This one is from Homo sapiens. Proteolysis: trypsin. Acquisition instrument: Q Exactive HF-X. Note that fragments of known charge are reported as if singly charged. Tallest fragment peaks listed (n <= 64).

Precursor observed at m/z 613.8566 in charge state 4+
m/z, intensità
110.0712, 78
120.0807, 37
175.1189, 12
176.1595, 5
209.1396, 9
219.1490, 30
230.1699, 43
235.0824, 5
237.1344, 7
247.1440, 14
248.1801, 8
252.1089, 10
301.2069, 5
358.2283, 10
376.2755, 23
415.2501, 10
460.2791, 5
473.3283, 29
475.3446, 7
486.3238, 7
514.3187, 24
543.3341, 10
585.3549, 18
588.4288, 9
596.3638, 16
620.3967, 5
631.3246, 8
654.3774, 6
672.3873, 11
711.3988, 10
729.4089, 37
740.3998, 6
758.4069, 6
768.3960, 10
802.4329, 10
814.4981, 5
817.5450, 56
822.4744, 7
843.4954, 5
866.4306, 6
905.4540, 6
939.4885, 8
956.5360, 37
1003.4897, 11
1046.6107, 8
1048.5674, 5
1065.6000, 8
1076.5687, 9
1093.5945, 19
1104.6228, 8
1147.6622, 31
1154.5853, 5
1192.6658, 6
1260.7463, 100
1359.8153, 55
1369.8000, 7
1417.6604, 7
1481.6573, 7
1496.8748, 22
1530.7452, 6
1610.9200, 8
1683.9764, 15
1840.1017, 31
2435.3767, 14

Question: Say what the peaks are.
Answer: {"110.0712": "immonium H", "175.1189": "y1", "209.1396": "internal HV-CO", "230.1699": "whole tag", "237.1344": "internal HV", "252.1089": "internal NH", "301.2069": "b1", "358.2283": "b2", "415.2501": "b3", "486.3238": "a4", "514.3187": "b4", "585.3549": "b5", "654.3774": "b6-H2O", "672.3873": "b6", "711.3988": "b7-H2O", "729.4089": "b7", "817.5450": "y5", "956.5360": "b9", "1046.6107": "y7", "1065.6000": "a10", "1076.5687": "b10-NH3", "1093.5945": "b10", "1147.6622": "y8", "1192.6658": "b11", "1260.7463": "y9", "1359.8153": "y10", "1496.8748": "y11", "1610.9200": "y12"}

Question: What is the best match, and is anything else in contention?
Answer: (tmt)-AGGVASGLNHVLTNDLTAK(tmt)R 0.99